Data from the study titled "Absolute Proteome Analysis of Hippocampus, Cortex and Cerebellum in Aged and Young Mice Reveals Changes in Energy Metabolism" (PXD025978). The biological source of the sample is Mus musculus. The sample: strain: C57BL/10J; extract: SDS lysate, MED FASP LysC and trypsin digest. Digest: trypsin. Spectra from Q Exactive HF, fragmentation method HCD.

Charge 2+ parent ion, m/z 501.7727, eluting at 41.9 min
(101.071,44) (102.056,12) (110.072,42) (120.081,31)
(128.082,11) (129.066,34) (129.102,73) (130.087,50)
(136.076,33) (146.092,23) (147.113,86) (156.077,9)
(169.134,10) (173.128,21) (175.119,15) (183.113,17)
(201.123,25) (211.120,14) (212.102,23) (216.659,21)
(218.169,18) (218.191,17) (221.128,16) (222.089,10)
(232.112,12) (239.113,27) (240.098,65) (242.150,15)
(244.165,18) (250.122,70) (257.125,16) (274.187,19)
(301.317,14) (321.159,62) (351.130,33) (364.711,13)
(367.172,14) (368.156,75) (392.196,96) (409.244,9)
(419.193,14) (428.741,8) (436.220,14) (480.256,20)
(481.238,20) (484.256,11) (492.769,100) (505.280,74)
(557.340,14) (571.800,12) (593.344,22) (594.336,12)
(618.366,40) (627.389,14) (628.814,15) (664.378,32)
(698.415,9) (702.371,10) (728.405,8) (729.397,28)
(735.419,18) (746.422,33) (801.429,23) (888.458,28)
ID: QQQLLAACK
ID confidence: 0.99
Modified residues: none
Theoretical neutral mass: 1001.5328 Da
Bond coverage: 7 of 8
Identified fragments:
492.77 → p-H2O++
392.20 → y4
147.11 → y1
368.16 → b3-NH3
505.28 → y5
129.10 → y1-H2O
250.12 → y2
240.10 → b2-NH3
321.16 → y3
130.09 → y1-NH3
101.07 → a1
618.37 → y6
746.42 → y7
664.38 → b6-H2O
729.40 → y7-NH3
239.11 → b2-H2O
593.34 → b5-H2O
480.26 → b4-H2O
481.24 → b4-NH3
735.42 → b7-H2O
257.13 → b2
242.15 → int QL
367.17 → b3-H2O
232.11 → y2-H2O